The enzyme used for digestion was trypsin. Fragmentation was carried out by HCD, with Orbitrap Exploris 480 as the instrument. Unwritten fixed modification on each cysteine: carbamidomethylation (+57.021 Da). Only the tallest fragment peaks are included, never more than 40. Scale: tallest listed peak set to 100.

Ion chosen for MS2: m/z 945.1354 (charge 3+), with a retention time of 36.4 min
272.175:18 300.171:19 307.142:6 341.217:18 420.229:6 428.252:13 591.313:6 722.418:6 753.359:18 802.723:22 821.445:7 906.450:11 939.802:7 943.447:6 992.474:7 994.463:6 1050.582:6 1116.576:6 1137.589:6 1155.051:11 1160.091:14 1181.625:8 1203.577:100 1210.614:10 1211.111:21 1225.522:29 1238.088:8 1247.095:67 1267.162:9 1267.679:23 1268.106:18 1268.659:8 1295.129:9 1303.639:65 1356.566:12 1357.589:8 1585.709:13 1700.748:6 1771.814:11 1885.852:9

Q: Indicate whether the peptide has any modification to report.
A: Nope.

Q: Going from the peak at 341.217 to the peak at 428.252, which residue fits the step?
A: The distance between the peaks is 87.035, which fits the residue mass of serine (S), 87.032.

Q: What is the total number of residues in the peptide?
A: Peptide length = 25 residues.

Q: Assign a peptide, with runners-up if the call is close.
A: VQISPPDLVLADTKMPEMDGFELCK, probability 99%

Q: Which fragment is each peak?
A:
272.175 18 n/a
300.171 19 n/a
307.142 6 y2
341.217 18 b3
420.229 6 y3
428.252 13 b4
591.313 6 n/a
722.418 6 n/a
753.359 18 y6
802.723 22 n/a
821.445 7 n/a
906.450 11 n/a
939.802 7 n/a
943.447 6 n/a
992.474 7 y17^2+
994.463 6 n/a
1050.582 6 n/a
1116.576 6 n/a
1137.589 6 n/a
1155.051 11 y20^2+
1160.091 14 n/a
1181.625 8 n/a
1203.577 100 y21^2+
1210.614 10 n/a
1211.111 21 n/a
1225.522 29 y10
1238.088 8 y22-H2O^2+
1247.095 67 y22^2+
1267.162 9 n/a
1267.679 23 n/a
1268.106 18 n/a
1268.659 8 n/a
1295.129 9 y23-NH3^2+
1303.639 65 y23^2+
1356.566 12 y11
1357.589 8 n/a
1585.709 13 y13
1700.748 6 y14
1771.814 11 n/a
1885.852 9 n/a